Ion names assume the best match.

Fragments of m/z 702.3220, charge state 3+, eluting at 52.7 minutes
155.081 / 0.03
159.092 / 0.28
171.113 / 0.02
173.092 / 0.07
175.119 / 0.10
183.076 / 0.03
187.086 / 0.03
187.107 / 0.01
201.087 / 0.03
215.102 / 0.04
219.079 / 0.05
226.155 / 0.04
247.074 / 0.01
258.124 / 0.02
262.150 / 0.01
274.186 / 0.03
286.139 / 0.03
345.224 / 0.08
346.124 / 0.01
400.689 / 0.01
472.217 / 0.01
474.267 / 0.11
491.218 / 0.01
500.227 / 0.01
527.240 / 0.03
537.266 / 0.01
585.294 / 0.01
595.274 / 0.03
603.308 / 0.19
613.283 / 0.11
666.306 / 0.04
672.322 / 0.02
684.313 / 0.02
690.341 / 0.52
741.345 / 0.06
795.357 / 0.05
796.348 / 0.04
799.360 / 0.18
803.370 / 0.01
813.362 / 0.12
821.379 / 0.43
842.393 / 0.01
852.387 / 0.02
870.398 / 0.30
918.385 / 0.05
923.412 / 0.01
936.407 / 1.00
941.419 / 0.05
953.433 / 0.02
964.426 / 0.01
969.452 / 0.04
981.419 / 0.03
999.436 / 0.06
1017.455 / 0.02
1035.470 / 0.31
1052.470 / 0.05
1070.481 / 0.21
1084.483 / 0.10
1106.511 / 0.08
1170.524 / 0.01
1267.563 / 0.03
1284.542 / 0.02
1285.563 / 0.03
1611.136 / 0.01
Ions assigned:
* 175.119 = y1
* 274.186 = y2
* 345.224 = y3
* 474.267 = y4
* 603.308 = y5
* 690.341 = y6
* 821.379 = y7
* 936.407 = y8
* 1035.470 = y9
* 1106.511 = y10
* 201.087 = b2
* 684.313 = b6
* 813.362 = b7
* 999.436 = b8
* 500.227 = b8^2+
* 1070.481 = b9
* 585.294 = y5-H2O
* 672.322 = y6-H2O
* 803.370 = y7-H2O
* 1017.455 = y9-H2O
* 183.076 = b2-H2O
* 537.266 = b5-H2O
* 666.306 = b6-H2O
* 795.357 = b7-H2O
* 981.419 = b8-H2O
* 491.218 = b8-H2O^2+
* 1052.470 = b9-H2O
* 173.092 = a2
* 171.113 = int. AV
* 187.107 = int. VD-CO
* 215.102 = int. VD
* 219.079 = int. MS
* 226.155 = int. PK
* 247.074 = int. DM
* 258.124 = int. WA
* 286.139 = int. AVD
* 346.124 = int. SEE
* 472.217 = int. WAVD
* 613.283 = int. PKEEE
* 799.360 = int. PKEEEW
* 159.092 = Imm-W
Plausible peptides:
1) EAPKEEEWAVDMSEEAVR, near certain
Chemical formula: C89H137N23O34S
Explained intensity: 82%
Bond coverage: 13 of 17
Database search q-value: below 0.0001
Protein: W2 domain-containing protein (SMACR_06459, A0A8S8ZMJ6)
Organism: Sordaria macrospora
Neutral mass: 2103.944 Da
Order not fixed by the main ion series: E1-A2, P3-E6

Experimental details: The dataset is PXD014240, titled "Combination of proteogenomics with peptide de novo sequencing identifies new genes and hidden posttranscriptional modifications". The origin of the sample is Sordaria macrospora. Sample conditions: strain: R19027 (wild type); genotype: wild type; genome: PRJNA391581; material: mycelium; time: 7 days; medium: BMM liquid medium; method: trypsin digestion, pH 8. Proteolytic enzyme: trypsin.